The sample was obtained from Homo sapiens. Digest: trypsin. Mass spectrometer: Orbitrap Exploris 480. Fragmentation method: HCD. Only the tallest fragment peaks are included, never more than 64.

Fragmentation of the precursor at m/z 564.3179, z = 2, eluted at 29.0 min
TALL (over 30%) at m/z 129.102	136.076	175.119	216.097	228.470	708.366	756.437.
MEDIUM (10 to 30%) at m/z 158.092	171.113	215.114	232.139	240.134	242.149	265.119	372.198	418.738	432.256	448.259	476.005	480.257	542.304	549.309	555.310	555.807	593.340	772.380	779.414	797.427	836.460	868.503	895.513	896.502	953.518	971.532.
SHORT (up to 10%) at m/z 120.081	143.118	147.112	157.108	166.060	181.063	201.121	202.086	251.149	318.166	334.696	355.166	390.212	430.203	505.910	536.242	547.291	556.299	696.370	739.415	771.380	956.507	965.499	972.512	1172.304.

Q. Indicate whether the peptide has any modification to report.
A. No.

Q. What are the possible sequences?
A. SQRPNLTVGR
Certainty: 99%

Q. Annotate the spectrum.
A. 157.108 y1-H2O, 158.092 y1-NH3, 175.119 y1, 201.121 int(TV), 215.114 y2-NH3, 216.097 b2, 232.139 y2, 372.198 b3, 390.212 b7-H2O++, 432.256 y4, 448.259 y8-NH3++, 555.310 precursor-H2O++, 555.807 precursor-NH3++, 696.370 b6, 739.415 y7-NH3, 756.437 y7, 779.414 b7-H2O, 797.427 b7, 868.503 a8, 895.513 y8-NH3, 896.502 b8, 953.518 b9

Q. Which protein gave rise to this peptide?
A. Cytoskeleton-associated protein 2-like (CKAP2L, Q8IYA6), residues 376 to 385.

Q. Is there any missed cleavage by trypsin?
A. It has none.

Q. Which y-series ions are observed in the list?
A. y1, y2, y4 and y7.

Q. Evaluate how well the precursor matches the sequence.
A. Theory gives m/z 564.3176; the error is then +0.5 ppm.